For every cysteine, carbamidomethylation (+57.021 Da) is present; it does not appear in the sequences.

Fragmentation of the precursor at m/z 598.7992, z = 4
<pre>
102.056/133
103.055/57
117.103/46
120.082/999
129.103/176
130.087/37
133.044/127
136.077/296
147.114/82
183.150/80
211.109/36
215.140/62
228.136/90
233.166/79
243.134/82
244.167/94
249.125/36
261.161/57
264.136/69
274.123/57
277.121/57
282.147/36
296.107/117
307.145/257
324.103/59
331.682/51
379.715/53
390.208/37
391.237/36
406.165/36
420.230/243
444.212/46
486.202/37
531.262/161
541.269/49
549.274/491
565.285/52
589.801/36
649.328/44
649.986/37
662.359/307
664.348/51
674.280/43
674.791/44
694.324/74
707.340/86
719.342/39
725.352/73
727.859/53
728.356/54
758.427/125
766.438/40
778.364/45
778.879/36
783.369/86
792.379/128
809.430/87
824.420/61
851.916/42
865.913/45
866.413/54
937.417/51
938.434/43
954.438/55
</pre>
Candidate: CYKLENEKLFEEFLELCK (prob. 99%)
Modified residues: only the fixed ones
Monoisotopic mass: 2391.1491 Da
Mass error: +7.8 ppm
Intensity explained: 75%
Species: Homo sapiens
Peak annotations:
<pre>
102.056/133 immonium E
103.055/57 unknown
117.103/46 unknown
120.082/999 immonium F
129.103/176 y1-H2O+
130.087/37 y1-NH3+
133.044/127 a1+
136.077/296 immonium Y
147.114/82 y1+
183.150/80 unknown
211.109/36 unknown
215.140/62 internal-LE-CO
228.136/90 unknown
233.166/79 internal-LF-CO
243.134/82 internal-LE
244.167/94 unknown
249.125/36 internal-FE-CO
261.161/57 internal-LF
264.136/69 unknown
274.123/57 internal-LC
277.121/57 internal-FE
282.147/36 unknown
296.107/117 a2+
307.145/257 y2+
324.103/59 b2+
331.682/51 y5++
379.715/53 unknown
390.208/37 unknown
391.237/36 unknown
406.165/36 internal-FEE
420.230/243 y3+
444.212/46 unknown
486.202/37 unknown
531.262/161 y4-H2O+
541.269/49 unknown
549.274/491 y4+
565.285/52 b4+
589.801/36 b9++
649.328/44 unknown
649.986/37 unknown
662.359/307 y5+
664.348/51 unknown
674.280/43 unknown
674.791/44 unknown
694.324/74 b5+
707.340/86 unknown
719.342/39 b11-NH3++
725.352/73 unknown
727.859/53 b11++
728.356/54 b11++ isotope
758.427/125 unknown
766.438/40 unknown
778.364/45 unknown
778.879/36 unknown
783.369/86 b12-H2O++
792.379/128 b12++
809.430/87 y6+
824.420/61 unknown
851.916/42 unknown
865.913/45 b13++
866.413/54 b13++ isotope
937.417/51 b7+
938.434/43 unknown
954.438/55 unknown
</pre>

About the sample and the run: The analysed material came from Homo sapiens. Conditions of this sample: extract: whole proteome; method: triplex SILAC (light/medium/heavy), basic reversed-phase fractionation, Q Exactive; silac mix: light DMSO, medium lenalidomide 1 uM, heavy lenalidomide 10 uM; fraction: 15. Digestion protease: trypsin. The data were collected using HCD fragmentation.